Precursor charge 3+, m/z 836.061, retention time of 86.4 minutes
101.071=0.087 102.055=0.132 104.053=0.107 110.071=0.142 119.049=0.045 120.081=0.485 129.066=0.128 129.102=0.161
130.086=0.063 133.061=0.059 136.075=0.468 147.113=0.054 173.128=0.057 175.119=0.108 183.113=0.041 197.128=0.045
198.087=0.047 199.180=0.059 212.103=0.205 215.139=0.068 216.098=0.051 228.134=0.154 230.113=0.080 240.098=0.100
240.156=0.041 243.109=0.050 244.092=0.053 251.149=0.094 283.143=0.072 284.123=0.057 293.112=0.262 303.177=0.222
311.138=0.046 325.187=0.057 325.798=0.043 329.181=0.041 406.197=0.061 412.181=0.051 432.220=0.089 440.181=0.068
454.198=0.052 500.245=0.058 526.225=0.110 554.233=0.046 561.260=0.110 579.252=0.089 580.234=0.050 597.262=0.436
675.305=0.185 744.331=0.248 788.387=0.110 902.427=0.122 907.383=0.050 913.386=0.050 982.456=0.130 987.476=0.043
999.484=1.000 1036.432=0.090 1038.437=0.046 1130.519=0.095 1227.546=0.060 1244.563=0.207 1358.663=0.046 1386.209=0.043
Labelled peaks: {"175.119": "y1", "303.177": "y2", "432.220": "y3", "561.260": "y4", "675.305": "y5", "788.387": "y6", "902.427": "y7", "999.484": "y8", "500.245": "y8++", "1130.519": "y9", "1244.563": "y10", "284.123": "b2", "412.181": "b3", "526.225": "b4", "597.262": "b5", "744.331": "b6", "907.383": "b7", "1036.432": "b8", "982.456": "y8-NH3", "1227.546": "y10-NH3", "579.252": "b5-H2O", "580.234": "b5-NH3", "212.103": "PN internal", "216.098": "NE-CO internal", "228.134": "LN internal", "243.109": "QN internal", "244.092": "NE internal", "283.143": "FY-CO internal", "293.112": "YE internal", "311.138": "FY internal", "325.187": "PNL internal", "406.197": "YEI internal", "440.181": "FYE internal", "101.071": "immonium Q", "102.055": "immonium E", "104.053": "immonium M", "120.081": "immonium F", "136.075": "immonium Y"}
Candidate: [+26.0157]-EQQNAFYEILNMPNLNEEQR
Confidence: high, 90%
Modified residues: an acetaldehyde adduct on the N-terminus
Calculated mass: 2505.1594 Da
Explained intensity: 78%
Bond coverage: 17 of 19
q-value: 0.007
Stretches of unproven order: E1-Q2

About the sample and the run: The sample derives from Mus musculus. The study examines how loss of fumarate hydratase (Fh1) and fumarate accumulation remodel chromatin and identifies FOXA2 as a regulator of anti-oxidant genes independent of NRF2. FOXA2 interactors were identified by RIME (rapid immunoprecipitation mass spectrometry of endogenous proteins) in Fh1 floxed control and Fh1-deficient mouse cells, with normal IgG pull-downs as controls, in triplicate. Conditions of this sample: strain: Fh1fl/fl cell line; material: cells; genotype: wild type (Fh1 floxed); time: 48 hours culture; extract: RIME immunoprecipitation, on-bead tryptic digest. Enzyme: trypsin. Fragmentation: HCD; instrument: Q Exactive HF.